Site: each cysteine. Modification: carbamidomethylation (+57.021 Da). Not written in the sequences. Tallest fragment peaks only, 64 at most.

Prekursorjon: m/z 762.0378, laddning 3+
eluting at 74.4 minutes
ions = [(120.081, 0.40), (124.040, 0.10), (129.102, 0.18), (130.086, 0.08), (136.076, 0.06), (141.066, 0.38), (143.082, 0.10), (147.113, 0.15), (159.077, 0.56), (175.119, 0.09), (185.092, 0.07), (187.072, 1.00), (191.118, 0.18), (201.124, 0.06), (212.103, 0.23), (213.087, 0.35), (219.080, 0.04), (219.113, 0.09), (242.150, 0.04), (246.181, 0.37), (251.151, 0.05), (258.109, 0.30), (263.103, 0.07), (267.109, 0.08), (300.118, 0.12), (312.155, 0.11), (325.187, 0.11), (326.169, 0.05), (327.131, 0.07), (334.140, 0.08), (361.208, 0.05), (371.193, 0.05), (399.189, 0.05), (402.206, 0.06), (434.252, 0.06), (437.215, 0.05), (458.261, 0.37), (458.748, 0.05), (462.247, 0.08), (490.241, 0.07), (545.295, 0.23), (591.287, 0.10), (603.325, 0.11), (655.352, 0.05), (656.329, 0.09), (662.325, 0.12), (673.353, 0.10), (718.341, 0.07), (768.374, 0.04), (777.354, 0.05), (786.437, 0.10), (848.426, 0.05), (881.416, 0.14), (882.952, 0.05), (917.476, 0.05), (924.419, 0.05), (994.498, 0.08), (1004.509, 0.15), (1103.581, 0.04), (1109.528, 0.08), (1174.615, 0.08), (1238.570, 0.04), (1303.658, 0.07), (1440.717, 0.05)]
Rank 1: GEAFDPNLHEAVSMIQSPDVK
Posterior probability: 0.99
PTMs: none; Formula: C99H154N26O34S; Calculated monoisotopic mass: 2283.0841 Da; Protein: Protein GrpE (grpE, Q73Q17); Order not shown by the fragments: G1-E2, F4-D5, P6-L8
Fragment matches: b2 = 187.072, a2 = 159.077, imm(F) = 120.081, y2 = 246.181, y4 = 458.261, int(DP) = 213.087, b3 = 258.109, y5 = 545.295, int(PN) = 212.103, int(AF-CO) = 191.118, y1-H2O = 129.102, y1 = 147.113, y9 = 1004.509, int(PNLHEA) = 662.325, int(SPD) = 300.118, int(PNL) = 325.187, int(PDV) = 312.155, int(PNLHE) = 591.287, y6 = 673.353, y7 = 786.437, y6-NH3 = 656.329, int(AF) = 219.113, int(PNLH) = 462.247, int(AFD) = 334.140, y11 = 1174.615, int(HE) = 267.109, y1-NH3 = 130.086, int(FD) = 263.103, int(DPN) = 327.131, int(SP) = 185.092, y12 = 1303.658, int(LH) = 251.151, y13 = 1440.717, int(SPDV) = 399.189, int(HEAV) = 437.215, y8 = 917.476, y3 = 361.208, y16++ = 882.952, int(SM) = 219.080, int(IQ) = 242.150, y10 = 1103.581
Probably co-isolated: AAGSEDLYDIWER [z=2] - b2 = 143.082, y1 = 175.119, y3 = 490.241, y4 = 603.325, y6 = 881.416, y7 = 994.498, y8 = 1109.528, y9 = 1238.570

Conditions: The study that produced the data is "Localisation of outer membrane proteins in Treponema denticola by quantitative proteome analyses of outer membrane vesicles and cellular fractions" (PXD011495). Sample: Treponema denticola ATCC 35405. Sample conditions: strain: ATCC 35405. enzyme=trypsin. Mass spectrometer Q Exactive, fragmentation HCD.